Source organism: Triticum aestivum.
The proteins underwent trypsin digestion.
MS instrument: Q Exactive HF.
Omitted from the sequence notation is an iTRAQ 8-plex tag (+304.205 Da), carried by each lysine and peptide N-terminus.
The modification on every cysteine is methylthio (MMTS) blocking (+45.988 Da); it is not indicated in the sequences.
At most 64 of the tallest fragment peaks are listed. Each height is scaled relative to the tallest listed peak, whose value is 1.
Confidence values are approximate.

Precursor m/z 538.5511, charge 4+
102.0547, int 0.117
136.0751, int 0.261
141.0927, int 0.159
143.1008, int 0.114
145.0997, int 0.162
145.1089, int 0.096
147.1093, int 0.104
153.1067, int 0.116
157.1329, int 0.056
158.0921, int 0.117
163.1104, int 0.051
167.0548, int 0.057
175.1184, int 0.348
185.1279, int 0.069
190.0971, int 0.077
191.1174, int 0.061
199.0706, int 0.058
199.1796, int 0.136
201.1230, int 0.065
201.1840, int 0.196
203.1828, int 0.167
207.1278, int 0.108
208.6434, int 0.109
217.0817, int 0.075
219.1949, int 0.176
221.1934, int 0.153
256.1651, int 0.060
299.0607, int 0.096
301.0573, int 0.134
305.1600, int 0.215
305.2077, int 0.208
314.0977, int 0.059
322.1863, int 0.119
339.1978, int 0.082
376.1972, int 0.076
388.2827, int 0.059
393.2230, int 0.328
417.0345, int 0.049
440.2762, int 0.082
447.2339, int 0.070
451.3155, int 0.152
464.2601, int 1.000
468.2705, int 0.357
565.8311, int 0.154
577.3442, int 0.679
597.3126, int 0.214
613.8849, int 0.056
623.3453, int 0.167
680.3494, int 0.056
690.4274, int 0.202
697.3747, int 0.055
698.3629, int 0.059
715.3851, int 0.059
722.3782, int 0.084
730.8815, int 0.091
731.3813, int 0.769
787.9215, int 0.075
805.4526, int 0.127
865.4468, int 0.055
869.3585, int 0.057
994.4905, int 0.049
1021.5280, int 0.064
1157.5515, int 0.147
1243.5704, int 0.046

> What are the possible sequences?
YETKDTDILAAFR (prob. 99%)

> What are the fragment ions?
464.2601 [y_4]; 731.3813 [b_7²⁺]; 577.3442 [y_5]; 468.2705 [b_1]; 175.1184 [y_1]; 393.2230 [y_3]; 136.0751 [imm Y]; 305.1600 [y_2-NH3]; 597.3126 [b_2]; 690.4274 [y_6]; 623.3453 [b_5²⁺]; 565.8311 [b_4²⁺]; 805.4526 [y_7]; 322.1863 [y_2]; 102.0547 [imm E]; 158.0921 [y_1-NH3]; 722.3782 [b_7-H2O²⁺]; 440.2762 [a_1]; 376.1972 [y_3-NH3]; 787.9215 [b_8²⁺]; 217.0817 [int. DT]; 447.2339 [y_4-NH3]; 185.1279 [int. LA]; 1021.5280 [y_9]; 256.1651 [int. LAA]; 698.3629 [b_3]; 199.0706 [int. DT-H2O]; 157.1329 [int. LA-CO]; 680.3494 [b_3-H2O]

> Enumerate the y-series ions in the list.
y1, y2, y3, y4, y5, y6, y7 and y9.

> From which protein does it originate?
Ribulose bisphosphate carboxylase large chain (rbcL, P11383), residues 29 to 41 (other genes whose proteins hold it: 12).

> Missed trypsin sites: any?
missed=1; after K4.

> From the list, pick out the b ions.
b1, b2, b3, b4, b5, b7 and b8.